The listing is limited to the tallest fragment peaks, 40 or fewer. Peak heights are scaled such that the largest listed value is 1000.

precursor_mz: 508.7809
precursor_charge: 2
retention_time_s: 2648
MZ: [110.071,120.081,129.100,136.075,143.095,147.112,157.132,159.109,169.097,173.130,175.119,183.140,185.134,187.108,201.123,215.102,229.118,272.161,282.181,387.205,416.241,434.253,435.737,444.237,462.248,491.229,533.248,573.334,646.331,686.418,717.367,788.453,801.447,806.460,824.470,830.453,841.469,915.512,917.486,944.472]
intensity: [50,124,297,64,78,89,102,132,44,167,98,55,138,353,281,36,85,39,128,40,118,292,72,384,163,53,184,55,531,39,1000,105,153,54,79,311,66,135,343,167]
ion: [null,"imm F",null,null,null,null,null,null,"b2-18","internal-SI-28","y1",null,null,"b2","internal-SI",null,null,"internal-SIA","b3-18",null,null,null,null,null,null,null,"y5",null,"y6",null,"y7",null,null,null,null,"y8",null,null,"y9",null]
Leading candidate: VSIAIN[Ammonia-loss]GFGR
P(correct): 0.70
Observed mass: 1015.547 Da

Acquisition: Protease: trypsin.